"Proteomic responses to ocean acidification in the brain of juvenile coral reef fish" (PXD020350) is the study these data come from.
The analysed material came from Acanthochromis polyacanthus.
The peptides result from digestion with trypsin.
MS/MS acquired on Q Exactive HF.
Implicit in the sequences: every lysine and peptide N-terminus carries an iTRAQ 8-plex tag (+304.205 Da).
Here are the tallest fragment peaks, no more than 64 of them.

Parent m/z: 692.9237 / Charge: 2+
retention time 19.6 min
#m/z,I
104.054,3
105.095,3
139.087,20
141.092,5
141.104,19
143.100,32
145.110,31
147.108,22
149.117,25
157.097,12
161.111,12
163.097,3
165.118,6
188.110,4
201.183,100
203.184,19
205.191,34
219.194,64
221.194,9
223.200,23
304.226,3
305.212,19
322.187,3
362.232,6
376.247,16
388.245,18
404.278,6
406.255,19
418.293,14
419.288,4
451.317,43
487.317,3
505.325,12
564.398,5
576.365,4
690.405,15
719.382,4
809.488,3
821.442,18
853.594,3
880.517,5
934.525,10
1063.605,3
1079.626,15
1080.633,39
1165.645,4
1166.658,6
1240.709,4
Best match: TVANMIK
P(correct): 99%
Modifications: only the fixed ones | Formula: C47[13C]14H109N15[15N]2O16S | Explained intensity: 21% | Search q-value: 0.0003 | Source protein: S-phase kinase-associated protein 1 (A0A3Q1FKM7) | Position in protein: 122-128 | Species: Acanthochromis polyacanthus | Observed mass: 1383.833 Da
Assigned peaks: 451.317 y1; 305.212 intact tag; 406.255 b1; 821.442 b5; 690.405 b4; 505.325 b2; 934.525 b6; 564.398 y2; 880.517 y5; 576.365 b3; 487.317 b2-H2O; 809.488 y4; 104.054 Imm-M